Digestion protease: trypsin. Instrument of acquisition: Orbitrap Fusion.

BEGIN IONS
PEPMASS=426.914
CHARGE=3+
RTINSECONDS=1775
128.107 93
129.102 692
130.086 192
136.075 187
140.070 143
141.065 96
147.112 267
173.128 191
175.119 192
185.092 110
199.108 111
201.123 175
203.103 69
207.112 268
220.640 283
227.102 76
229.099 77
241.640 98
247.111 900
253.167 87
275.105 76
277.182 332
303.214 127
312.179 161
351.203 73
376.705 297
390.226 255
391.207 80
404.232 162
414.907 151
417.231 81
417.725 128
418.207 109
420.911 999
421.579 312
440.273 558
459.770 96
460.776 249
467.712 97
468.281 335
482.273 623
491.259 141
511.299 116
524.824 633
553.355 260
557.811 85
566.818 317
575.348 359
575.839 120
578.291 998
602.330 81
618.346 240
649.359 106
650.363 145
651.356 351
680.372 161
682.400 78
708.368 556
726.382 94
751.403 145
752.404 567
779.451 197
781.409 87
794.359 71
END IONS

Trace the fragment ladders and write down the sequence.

The uncharged mass of the precursor at m/z 426.914 (3+) is 1277.720 Da.

Beginning at water plus a proton (19.018), read the y ions from the C-terminus:
y1 147.112: +128.094 = K
y2 303.214: +156.102 = R
y3 440.273: +137.059 = H
y4 553.355: +113.082 = L/I
y5 682.400: +129.045 = E
y6 779.451: +97.051 = P
Remaining mass between the last y ion and MH+: 499.28 = residues left unassigned

These singly charged ions give only part of the sequence: [499.28 Da]PELHRK. L is written for L/I.

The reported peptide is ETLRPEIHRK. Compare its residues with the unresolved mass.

ETLR accounts for the 499.28 gap (calc. 499.275).
Its calculated mass is 1277.720 Da, and the precursor gives 1277.720.

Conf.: confident
Peak labels: 129.102 -> y1-H2O; 130.086 -> y1-NH3; 147.112 -> y1; 199.108 -> int. PE-CO; 203.103 -> a2; 220.640 -> y3 2+; 227.102 -> int. PE; 241.640 -> b4-H2O 2+; 277.182 -> y4 2+; 303.214 -> y2; 390.226 -> y6 2+; 420.911 -> precursor-H2O 3+; 440.273 -> y3; 459.770 -> y7-NH3 2+; 468.281 -> y7 2+; 482.273 -> b4-H2O; 524.824 -> y8 2+; 553.355 -> y4; 557.811 -> b9-H2O 2+; 566.818 -> b9 2+; 575.348 -> y9 2+; 682.400 -> y5; 708.368 -> b6-H2O; 726.382 -> b6; 779.451 -> y6